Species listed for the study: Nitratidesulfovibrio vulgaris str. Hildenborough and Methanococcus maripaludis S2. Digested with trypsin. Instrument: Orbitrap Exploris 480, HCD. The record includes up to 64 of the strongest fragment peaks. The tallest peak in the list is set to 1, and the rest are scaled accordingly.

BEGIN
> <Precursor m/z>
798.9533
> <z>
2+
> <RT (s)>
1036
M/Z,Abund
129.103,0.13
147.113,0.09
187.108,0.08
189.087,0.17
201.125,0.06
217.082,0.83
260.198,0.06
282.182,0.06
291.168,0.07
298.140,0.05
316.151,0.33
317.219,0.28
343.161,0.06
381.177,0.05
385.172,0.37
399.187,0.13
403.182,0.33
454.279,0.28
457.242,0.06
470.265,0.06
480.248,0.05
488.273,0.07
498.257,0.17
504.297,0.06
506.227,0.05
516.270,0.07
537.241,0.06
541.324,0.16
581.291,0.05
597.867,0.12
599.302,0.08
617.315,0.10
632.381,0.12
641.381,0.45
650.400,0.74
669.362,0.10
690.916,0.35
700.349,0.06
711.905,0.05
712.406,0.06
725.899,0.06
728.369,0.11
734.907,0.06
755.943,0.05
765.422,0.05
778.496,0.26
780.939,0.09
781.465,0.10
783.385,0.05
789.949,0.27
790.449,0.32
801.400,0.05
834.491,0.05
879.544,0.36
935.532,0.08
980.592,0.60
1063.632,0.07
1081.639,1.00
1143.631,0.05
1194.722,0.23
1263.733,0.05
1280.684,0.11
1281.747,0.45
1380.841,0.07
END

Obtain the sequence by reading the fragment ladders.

Since the precursor at m/z 798.9533 has charge 2+, its neutral mass is 1595.892 Da.

In the y series, reading runs from the C-terminus and begins at water plus a proton (19.018):
y1 147.113: +128.095 = K
y2 260.198: +113.085 = L/I
y3 317.219: +57.021 = G
y4 454.279: +137.060 = H
y6 650.400: +196.121 = possibly P + V (order not shown)
y7 778.496: +128.096 = K
y8 879.544: +101.048 = T
y9 980.592: +101.048 = T
y10 1081.639: +101.047 = T
y11 1194.722: +113.083 = L/I
y12 1281.747: +87.025 = S
MH+ - last y ion: 315.15 = an unassigned stretch

b ladder as read from the N-terminus, with a proton (1.007) as the base:
b2 217.082: +216.075 = possibly C + L/I, or D + T, or E + S (order not shown)
b3 316.151: +99.069 = V
b4 403.182: +87.031 = S
b5 516.270: +113.088 = L/I
b6 617.315: +101.045 = T
b ion 1143.631: +526.316 = an unassigned stretch
b ion 1280.684: +137.053 = H
Subtracting water and the last b ion from MH+: 298.20 = an unassigned stretch

So far the sequence reads [216.075]VSLTTTK[196.121]HGLK, with masses in place of the unread parts. I and L are not distinguished.

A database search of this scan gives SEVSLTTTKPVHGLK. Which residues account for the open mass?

The gap of 216.075 is SE, calculated 216.075.
The gap of 196.121 is PV, calculated 196.121.
Its calculated mass is 1595.888 Da, and the precursor gives 1595.892.

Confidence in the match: 99%
Peak assignments:
y1-H2O	129.103
y1	147.113
int(VS)	187.108
a2	189.087
int(SL)	201.125
b2	217.082
y2	260.198
b3-H2O	298.140
b3	316.151
y3	317.219
b4-H2O	385.172
b4	403.182
y4	454.279
a5	488.273
b5-H2O	498.257
int(PVHGL)	504.297
b5	516.270
y10++	541.324
y11++	597.867
b6-H2O	599.302
b6	617.315
y12-H2O++	632.381
y12++	641.381
y6	650.400
b13++	669.362
y13++	690.916
b7-H2O	700.349
b14++	725.899
y7	778.496
p-H2O++	789.949
p-H2O++ isotope	790.449
b8-H2O	801.400
y8	879.544
y9	980.592
y10-H2O	1063.632
y10	1081.639
b11	1143.631
y11	1194.722
y12-H2O	1263.733
b12	1280.684
y12	1281.747